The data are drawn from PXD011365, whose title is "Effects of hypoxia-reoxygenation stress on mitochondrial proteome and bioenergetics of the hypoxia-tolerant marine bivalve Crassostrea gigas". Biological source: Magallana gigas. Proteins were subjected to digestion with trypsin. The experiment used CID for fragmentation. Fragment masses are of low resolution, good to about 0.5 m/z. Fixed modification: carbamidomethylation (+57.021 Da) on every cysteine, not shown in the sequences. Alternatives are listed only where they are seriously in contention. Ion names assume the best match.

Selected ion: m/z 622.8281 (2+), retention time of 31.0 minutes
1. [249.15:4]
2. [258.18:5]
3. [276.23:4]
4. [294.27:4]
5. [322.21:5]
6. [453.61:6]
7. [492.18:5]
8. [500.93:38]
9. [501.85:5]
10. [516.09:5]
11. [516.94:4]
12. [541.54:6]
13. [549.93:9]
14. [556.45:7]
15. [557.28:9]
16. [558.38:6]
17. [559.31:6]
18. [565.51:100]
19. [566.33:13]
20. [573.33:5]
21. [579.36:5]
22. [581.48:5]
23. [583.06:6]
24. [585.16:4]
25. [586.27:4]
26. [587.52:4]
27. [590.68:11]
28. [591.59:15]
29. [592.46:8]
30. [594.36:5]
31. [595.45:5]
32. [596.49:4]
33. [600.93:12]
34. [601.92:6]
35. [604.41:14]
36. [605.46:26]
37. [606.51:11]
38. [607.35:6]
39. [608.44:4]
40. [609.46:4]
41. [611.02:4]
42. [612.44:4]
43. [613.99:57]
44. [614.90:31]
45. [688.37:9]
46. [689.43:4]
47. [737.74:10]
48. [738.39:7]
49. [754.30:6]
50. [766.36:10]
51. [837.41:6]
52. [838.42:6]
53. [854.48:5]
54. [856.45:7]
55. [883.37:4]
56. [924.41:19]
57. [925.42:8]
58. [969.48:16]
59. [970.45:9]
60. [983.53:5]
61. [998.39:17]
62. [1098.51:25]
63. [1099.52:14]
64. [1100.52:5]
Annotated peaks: 276.23 is y2 +EK, 688.37 is y6, 500.93 is y9^2 +GVR, 565.51 is y10^2 +E, 557.28 is b5, 856.45 is b8 +PTT, 969.48 is b9 +L, 1098.51 is b10 +E, 549.93 is b10^2, 258.18 is y2-H2O, 573.33 is y5-H2O, 983.53 is y9-NH3, 738.39 is b7-NH3, 838.42 is b8-H2O, 613.99 is prec-H2O^2, 689.43 is y6+i, 970.45 is b9+i, 1099.52 is b10+i
Suggested sequence: DEGVRPTTLEK
Certainty: 0.99
Runners-up: nothing close
Modified residues: none; Chemical formula: C52H89N15O20; Cleavages seen: 6 of 10; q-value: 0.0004